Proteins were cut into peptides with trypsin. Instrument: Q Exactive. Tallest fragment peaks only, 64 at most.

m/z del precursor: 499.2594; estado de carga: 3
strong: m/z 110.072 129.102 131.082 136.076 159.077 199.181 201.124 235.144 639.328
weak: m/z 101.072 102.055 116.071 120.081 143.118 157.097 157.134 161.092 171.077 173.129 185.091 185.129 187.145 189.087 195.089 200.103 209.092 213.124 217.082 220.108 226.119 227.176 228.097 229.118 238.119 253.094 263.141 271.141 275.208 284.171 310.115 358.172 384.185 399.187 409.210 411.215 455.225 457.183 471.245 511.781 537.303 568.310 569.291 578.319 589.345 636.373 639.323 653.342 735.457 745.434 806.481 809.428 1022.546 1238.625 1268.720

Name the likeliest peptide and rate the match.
{"SAVTDSEGIVKFDK": 0.99}

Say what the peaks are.
409.210 y3 +FDK | 537.303 y4 +K | 636.373 y5 +V | 806.481 y7 +GI | 1022.546 y9 +SE | 511.781 y9++ | 569.291 y10++ +D | 1238.625 y11 +T | 159.077 b2 +SA | 129.102 y1-H2O | 131.082 a2 | 102.055 imm. E | 120.081 imm. F

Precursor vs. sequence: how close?
The calculated m/z equals 499.2595; accordingly, the error equals -0.1 ppm.

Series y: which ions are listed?
y3, y4, y5, y7, y9, y10 and y11.

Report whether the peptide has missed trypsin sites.
The peptide has 1, after K11.

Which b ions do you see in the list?
b2.